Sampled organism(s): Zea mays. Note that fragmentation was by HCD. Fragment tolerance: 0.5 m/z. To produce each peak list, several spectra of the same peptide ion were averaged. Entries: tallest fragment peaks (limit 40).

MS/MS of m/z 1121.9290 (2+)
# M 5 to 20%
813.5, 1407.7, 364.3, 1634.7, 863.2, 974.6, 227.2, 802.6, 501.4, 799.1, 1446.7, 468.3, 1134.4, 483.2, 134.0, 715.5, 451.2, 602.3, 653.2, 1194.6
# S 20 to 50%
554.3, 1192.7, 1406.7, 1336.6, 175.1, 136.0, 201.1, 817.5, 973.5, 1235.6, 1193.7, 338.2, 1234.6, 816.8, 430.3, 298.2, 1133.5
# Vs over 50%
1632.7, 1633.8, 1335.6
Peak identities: 136.0 immonium Y; 175.1 y1+; 201.1 b2+; 338.2 y2+; 364.3 b3+; 451.2 b4+; 554.3 y4+; 813.5 y6+; 816.8 y13++; 973.5 y7+; 974.6 y7+ 13C; 1133.5 y8+; 1134.4 y8+ 13C; 1234.6 y9+; 1335.6 y10+; 1336.6 y10+ 13C; 1406.7 y11+; 1407.7 y11+ 13C; 1632.7 y13+; 1633.8 y13+ 13C
Leading candidate: AEYSC[+57.0215]PEATTC[+57.0215]C[+57.0215]C[+57.0215]VSEYR [high]
Monoisotopic mass: 2241.8435 Da; Residues the ladder does not order: A1-E2, P6-E7, C13-V14, S15-E16